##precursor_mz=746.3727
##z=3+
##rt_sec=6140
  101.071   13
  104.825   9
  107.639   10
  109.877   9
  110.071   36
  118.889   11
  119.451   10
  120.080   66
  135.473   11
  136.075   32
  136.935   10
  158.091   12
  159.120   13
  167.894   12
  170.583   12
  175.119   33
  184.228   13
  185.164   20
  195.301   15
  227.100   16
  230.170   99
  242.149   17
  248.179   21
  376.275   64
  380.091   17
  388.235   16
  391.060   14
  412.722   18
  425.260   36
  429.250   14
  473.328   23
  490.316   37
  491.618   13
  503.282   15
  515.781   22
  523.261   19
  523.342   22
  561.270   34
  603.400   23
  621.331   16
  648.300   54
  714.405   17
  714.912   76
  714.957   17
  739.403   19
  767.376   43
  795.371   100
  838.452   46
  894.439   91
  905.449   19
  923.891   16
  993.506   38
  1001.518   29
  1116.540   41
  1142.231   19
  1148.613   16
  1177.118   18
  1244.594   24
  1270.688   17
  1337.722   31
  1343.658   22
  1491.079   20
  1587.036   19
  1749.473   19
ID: (tmt)-SEDSFVVQDYAQVDHIR
Confidence: high, 99%
PTMs: a TMT 6/10/11-plex tag on the N-terminus
Mass error: -0.0 ppm
From protein: Rho guanine nucleotide exchange factor 16 (ARHGEF16, A0ABI7YJK4)
Residues: 666-682
Matched peaks:
101.071,immonium Q
110.071,immonium H
120.080,immonium F
136.075,immonium Y
158.091,y1-17
175.119,y1
230.170,whole tag
425.260,y3
523.261,y4-17
561.270,b3
648.300,b4
767.376,a5
795.371,b5
838.452,y7
894.439,b6
993.506,b7
1001.518,y8
1116.540,y9
1244.594,y10
1343.658,y11

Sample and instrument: The biological source of the sample is Felis catus. Sample details: material: kidney cortex. The peptides result from digestion with trypsin. Spectrometer: Orbitrap Fusion Lumos.